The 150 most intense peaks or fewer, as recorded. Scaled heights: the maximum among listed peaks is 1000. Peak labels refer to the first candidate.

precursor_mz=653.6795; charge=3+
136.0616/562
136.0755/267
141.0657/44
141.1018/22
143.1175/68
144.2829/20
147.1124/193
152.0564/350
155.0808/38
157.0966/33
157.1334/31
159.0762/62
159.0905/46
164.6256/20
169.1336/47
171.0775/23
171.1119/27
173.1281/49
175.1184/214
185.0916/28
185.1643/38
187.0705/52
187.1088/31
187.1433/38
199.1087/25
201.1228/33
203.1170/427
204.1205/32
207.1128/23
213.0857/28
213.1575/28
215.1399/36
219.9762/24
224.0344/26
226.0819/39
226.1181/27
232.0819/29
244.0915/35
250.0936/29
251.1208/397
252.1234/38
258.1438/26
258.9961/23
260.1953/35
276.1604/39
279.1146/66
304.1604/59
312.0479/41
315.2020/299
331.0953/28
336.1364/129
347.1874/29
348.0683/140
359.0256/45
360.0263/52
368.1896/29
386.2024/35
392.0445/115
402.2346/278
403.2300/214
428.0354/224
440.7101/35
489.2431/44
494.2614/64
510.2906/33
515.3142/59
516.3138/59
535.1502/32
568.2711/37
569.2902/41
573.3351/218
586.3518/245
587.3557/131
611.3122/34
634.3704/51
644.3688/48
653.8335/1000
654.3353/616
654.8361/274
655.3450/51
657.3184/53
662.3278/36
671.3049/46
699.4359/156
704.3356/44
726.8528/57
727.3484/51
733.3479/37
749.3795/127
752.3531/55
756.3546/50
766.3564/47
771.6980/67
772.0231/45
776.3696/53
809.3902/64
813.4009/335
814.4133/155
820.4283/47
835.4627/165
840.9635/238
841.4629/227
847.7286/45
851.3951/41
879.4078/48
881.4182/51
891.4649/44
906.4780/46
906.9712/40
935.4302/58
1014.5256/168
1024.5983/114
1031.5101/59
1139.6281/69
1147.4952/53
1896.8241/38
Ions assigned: y1 +K = 147.11; y3 +PA = 315.20; y4 +S = 402.23; y5 +I = 515.31; y6 +A = 586.35; y7 +I = 699.44; y10 +PDL = 1024.60; y11 +D = 1139.63; y12^2 +K = 634.37; y17^2 = 840.96; y18^2 +M = 906.48; b2 +FM = 279.11; b3 +G = 336.14; b9 = 935.43; b11 +PD = 1147.50; y2-NH3 = 201.12; a2 = 251.12; internal GAD = 244.09; internal PDLIA = 510.29; a2 13C = 252.12; y6 13C = 587.36; y17^2 13C = 841.46
Peptide: FMGADGIKDPDLIAISPAK
Probability: 0.99
Modifications: none
Molecular formula: C88H143N21O27S
Theoretical neutral mass: 1958.0183 Da
Error: -0.8 ppm
Share of listed intensity explained: 25%
Bond coverage: 13 of 18
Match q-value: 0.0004
Protein: Acylamino-acid-releasing enzyme (CCNA_01100, A0A0H3C6H0)
Organism: Caulobacter vibrioides
Neutral mass: 1958.017 Da

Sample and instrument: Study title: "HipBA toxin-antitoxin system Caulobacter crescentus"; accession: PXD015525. Source organism: Caulobacter vibrioides NA1000. The digest was prepared with trypsin. Instrument: Q Exactive (fragmentation by HCD).